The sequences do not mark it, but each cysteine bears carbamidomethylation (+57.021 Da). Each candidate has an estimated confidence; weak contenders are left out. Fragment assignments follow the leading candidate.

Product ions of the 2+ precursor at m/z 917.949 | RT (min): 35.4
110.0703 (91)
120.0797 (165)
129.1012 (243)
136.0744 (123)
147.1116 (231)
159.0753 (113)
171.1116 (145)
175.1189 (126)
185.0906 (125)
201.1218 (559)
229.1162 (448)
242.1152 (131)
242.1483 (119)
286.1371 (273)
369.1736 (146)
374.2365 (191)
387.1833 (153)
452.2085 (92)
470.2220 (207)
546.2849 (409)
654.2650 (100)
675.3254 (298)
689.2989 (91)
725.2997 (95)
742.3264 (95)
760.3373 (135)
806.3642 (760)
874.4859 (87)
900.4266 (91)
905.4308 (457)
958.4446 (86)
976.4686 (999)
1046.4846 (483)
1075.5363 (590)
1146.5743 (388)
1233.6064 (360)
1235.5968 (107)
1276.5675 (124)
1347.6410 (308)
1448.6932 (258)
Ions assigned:
y9+: 976.4686
y7+: 806.3642
y10+: 1075.5363
a2+: 201.1218
y8+: 905.4308
b2+: 229.1162
y5+: 546.2849
y11+: 1146.5743
y12+: 1233.6064
y13+: 1347.6410
y6+: 675.3254
b3+: 286.1371
y14+: 1448.6932
y1-H2O+: 129.1012
y1+: 147.1116
b5-H2O+: 470.2220
y3+: 374.2365
b4+: 387.1833
b4-H2O+: 369.1736
internal LG: 171.1116
b8+: 760.3373
internal AVA: 242.1483
internal GT: 159.0753
b8-H2O+: 742.3264
b7+: 689.2989
Rank 1: DLGTTNSAVAVMEGDNIK 99%
Theoretical neutral mass: 1833.8778 Da
Matched intensity: 80%
Backbone bonds with an ion: 14 of 17
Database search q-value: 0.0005
Neutral mass: 1833.883 Da

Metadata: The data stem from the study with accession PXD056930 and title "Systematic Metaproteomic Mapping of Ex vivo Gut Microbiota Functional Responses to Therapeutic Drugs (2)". The peptides come from proteins digested with trypsin. These are HCD spectra acquired on Orbitrap Exploris 480.